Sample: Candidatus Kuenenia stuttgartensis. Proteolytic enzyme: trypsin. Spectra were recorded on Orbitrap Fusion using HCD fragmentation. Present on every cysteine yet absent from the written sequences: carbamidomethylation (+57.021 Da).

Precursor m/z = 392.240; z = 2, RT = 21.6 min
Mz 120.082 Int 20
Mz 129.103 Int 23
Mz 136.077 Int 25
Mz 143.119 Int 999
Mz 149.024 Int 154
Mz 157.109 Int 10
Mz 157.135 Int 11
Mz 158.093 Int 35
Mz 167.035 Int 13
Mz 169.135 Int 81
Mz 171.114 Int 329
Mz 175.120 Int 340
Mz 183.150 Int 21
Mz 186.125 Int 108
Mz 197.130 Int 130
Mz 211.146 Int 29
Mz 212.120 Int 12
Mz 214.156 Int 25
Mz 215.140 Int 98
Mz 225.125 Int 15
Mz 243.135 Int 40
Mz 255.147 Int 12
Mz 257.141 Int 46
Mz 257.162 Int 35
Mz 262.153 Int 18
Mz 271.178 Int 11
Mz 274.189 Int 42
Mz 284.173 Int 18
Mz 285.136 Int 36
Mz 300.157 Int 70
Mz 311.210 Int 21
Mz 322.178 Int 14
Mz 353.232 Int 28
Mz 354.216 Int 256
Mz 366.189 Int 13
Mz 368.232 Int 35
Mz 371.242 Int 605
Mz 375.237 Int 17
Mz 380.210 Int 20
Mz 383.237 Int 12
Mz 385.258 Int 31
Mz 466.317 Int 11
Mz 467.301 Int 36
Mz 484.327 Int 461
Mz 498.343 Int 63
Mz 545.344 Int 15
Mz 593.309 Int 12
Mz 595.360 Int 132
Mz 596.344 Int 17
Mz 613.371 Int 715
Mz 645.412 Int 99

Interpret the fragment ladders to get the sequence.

The precursor is at m/z 392.240, its charge is 2+, and its neutral mass is 782.465 Da.

The y ions, taken from the C-terminus, build up from water plus a proton (19.018):
y1 175.120: +156.102 = R
y2 274.189: +99.069 = V
y3 371.242: +97.053 = P
y4 484.327: +113.085 = L/I
y5 613.371: +129.044 = E
Spacing between the final y ion and MH+: 170.10 = a gap that may be A + V, or G + L/I (this step gives no order)

b ions in order from the N-terminus, measured from a proton (1.007):
b2 171.114: +170.107 = a gap that may be A + V, or G + L/I (this step gives no order)
b3 300.157: +129.043 = E

These singly charged ions give only part of the sequence: {170.107}ELPVR. Each L may be isoleucine.

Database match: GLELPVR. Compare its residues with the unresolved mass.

The gap of 170.107 is GL, calculated 170.106.
Calculated mass 782.465 Da; observed 782.465 Da.

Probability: 0.99
Peak annotations:
143.119	a2
157.109	y1-H2O
158.093	y1-NH3
169.135	internal PV-CO
171.114	b2
175.120	y1
183.150	internal LP-CO
197.130	internal PV
211.146	internal LP
215.140	internal LE-CO
225.125	internal LE-H2O
243.135	internal LE
257.162	y2-NH3
274.189	y2
300.157	b3
353.232	y3-H2O
354.216	y3-NH3
371.242	y3
383.237	precursor-H2O^2
466.317	y4-H2O
467.301	y4-NH3
484.327	y4
595.360	y5-H2O
596.344	y5-NH3
613.371	y5